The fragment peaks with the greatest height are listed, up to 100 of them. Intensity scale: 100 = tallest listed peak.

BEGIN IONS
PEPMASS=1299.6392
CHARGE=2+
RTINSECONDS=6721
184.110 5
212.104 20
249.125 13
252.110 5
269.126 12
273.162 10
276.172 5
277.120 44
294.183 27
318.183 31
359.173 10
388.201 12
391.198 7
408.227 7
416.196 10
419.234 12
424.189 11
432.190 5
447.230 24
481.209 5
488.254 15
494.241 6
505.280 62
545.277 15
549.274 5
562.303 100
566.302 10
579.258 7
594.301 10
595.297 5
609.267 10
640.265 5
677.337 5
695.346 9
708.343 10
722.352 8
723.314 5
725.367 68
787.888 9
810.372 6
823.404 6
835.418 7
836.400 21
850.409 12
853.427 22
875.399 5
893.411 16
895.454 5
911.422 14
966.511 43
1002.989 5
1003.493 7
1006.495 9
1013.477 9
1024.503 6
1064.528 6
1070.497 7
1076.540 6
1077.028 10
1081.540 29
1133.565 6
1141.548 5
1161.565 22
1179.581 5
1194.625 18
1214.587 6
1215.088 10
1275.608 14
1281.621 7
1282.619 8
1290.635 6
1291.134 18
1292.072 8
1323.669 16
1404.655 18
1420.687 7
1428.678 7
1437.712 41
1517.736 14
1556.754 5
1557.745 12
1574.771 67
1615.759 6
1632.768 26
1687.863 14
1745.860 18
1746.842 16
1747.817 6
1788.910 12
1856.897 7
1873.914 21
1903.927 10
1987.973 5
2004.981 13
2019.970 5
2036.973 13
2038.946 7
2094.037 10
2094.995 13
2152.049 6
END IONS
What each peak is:
- 294.183: y2 +FK
- 408.227: y3 +N
- 505.280: y4 +P
- 562.303: y5 +G
- 725.367: y6 +Y
- 853.427: y7 +Q
- 966.511: y8 +L
- 1081.540: y9 +D
- 1194.625: y10 +I
- 1323.669: y11 +E
- 1437.712: y12 +N
- 1574.771: y13 +H
- 787.888: y13^2
- 1687.863: y14 +I
- 1788.910: y15 +T
- 1903.927: y16 +D
- 2004.981: y17 +T
- 1002.989: y17^2
- 2152.049: y18 +F
- 1214.587: y20^2 +FE
- 318.183: b3 +GIF
- 447.230: b4 +E
- 594.301: b5 +F
- 695.346: b6 +T
- 810.372: b7 +D
- 911.422: b8 +T
- 1024.503: b9 +I
- 1161.565: b10 +H
- 1275.608: b11 +N
- 1404.655: b12 +E
- 1517.736: b13 +I
- 1632.768: b14 +D
- 1745.860: b15 +L
- 1873.914: b16 +Q
- 2036.973: b17 +Y
- 276.172: y2-H2O
- 391.198: y3-NH3
- 488.254: y4-NH3
- 545.277: y5-NH3
- 708.343: y6-NH3
- 836.400: y7-NH3
- 1420.687: y12-NH3
- 1556.754: y13-H2O
- 1557.745: y13-NH3
- 677.337: b6-H2O
- 893.411: b8-H2O
- 1006.495: b9-H2O
- 1856.897: b16-NH3
- 419.234: a4
- 566.302: a5
- 1133.565: a10
- 1290.635: parent-H2O^2
- 1291.134: parent-NH3^2
- 184.110: int. PN-CO
- 212.104: int. PN
- 249.125: int. FT
- 252.110: int. HN
- 269.126: int. GPN
- 277.120: int. FE
- 359.173: int. PNF
- 416.196: int. GPNF
- 424.189: int. FEF
- 432.190: int. YGPN
- 494.241: int. IHNE
- 1003.493: y17^2 13C
- 1215.088: y20^2 13C
What it could be:
- GIFEFTDTIHNEIDLQYGPNFK, probability 0.99
Formula: C120H172N28O37
Calculated mass: 2597.2438 Da
Error: +7.7 ppm
Backbone bonds with an ion: 19 of 21
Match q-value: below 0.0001
Precursor neutral mass: 2597.264 Da

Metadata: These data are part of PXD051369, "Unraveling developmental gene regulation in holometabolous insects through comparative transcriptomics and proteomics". Sample origin: Bombyx mori. Conditions of this sample: material: whole animal; time: egg, freshly laid (white); stage: egg. Proteins were digested with trypsin. These are HCD spectra acquired on Orbitrap Exploris 480.